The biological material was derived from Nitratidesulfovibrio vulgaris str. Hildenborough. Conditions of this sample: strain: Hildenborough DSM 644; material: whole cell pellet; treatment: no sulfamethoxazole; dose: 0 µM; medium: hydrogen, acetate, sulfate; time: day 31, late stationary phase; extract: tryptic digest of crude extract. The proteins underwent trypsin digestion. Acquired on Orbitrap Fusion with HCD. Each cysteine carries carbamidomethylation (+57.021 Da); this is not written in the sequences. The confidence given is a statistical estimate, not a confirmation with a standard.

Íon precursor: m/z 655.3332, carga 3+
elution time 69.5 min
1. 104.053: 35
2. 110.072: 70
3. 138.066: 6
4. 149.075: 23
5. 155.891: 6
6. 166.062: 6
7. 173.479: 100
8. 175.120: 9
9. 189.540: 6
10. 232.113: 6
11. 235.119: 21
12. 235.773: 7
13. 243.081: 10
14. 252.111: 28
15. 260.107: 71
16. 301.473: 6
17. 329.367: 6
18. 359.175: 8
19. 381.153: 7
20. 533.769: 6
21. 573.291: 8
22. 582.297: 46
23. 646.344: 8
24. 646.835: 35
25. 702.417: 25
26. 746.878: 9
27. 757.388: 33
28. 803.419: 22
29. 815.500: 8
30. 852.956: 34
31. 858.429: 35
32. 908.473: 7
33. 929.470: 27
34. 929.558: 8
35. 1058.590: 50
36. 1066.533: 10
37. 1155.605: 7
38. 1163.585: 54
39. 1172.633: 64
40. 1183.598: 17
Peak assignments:
175.120,y1+ +R
757.388,y6+
858.429,y7+ +T
929.470,y8+ +A
1066.533,y9+ +H
533.769,y9++
1163.585,y10+ +P
582.297,y10++
746.878,y13++ +ESL
803.419,y14++ +L
852.956,y15++ +V
260.107,b2+ +MQ
359.175,b3+ +V
573.291,y10-H2O++
908.473,y16-NH3++
243.081,b2-NH3+
232.113,a2+
235.119,internal PH
104.053,immonium M
110.072,immonium H
Putative peptide: MQVLESLPHATPEVQER
Reliability: 99%
Modified residues: none; Chemical formula: C84H138N24O28S; Monoisotopic mass: 1962.9833 Da; Protein: Carbonic anhydrase (cynT, Q72B61); Location: 168-184; Observed mass: 1962.978 Da; Order not fixed by the main ion series: M1-Q2, E5-L7, P12-E16
Further peaks fit a co-eluting peptide: HNENIELLATR/2 at m/z 655.35, with b2+ 252.111, b3+ 381.153, y6+ 702.417, y7+ 815.500, y9+ 1058.590, y10+ 1172.633